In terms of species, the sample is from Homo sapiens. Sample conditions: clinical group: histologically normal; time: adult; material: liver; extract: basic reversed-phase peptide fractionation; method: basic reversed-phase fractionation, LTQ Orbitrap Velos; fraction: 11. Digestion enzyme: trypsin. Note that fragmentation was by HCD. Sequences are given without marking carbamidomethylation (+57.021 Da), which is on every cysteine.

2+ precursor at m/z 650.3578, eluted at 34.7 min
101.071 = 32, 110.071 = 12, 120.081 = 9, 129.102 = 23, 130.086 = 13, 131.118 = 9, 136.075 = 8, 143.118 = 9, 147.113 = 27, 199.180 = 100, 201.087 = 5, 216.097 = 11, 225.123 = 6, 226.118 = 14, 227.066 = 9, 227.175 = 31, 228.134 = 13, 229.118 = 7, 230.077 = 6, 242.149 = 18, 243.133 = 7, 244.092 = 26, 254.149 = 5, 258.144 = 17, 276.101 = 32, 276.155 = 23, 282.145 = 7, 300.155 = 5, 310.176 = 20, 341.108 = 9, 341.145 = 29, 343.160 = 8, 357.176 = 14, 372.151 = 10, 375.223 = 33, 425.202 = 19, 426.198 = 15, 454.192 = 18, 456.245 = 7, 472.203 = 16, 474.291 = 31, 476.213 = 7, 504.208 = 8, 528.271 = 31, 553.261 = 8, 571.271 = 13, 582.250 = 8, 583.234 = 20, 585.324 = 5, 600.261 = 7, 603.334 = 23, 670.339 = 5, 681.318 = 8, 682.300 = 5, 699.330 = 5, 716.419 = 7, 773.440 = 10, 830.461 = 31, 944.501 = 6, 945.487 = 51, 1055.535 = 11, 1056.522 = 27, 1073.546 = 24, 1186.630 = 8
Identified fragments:
  147.113 y1
  276.155 y2
  375.223 y3
  474.291 y4
  603.334 y5
  716.419 y6
  773.440 y7
  830.461 y8
  945.487 y9
  1073.546 y10
  1186.630 y11
  227.175 b2
  129.102 y1-H2O
  130.086 y1-NH3
  258.144 y2-H2O
  585.324 y5-H2O
  1055.535 y10-H2O
  1056.522 y10-NH3
  528.271 y10-H2O(2+)
  199.180 a2
  216.097 QD-CO internal
  228.134 GGL internal
  229.118 Q[Deamidated]V internal
  230.077 DGG internal
  242.149 LQ internal
  243.133 LQ[Deamidated] internal
  244.092 QD internal
  300.155 GLQ[Deamidated] internal
  343.160 DGGL internal
  357.176 LQD internal
  101.071 immonium Q
Leading candidate: ILQDGGLQ[Deamidated]VVEK (confident)
Modifications: deamidation on Q8
Calculated monoisotopic mass: 1298.7082 Da
Precursor mass error: -5.5 ppm
Explained intensity: 65%
Backbone bonds with an ion: 11 of 11
Observed mass: 1298.701 Da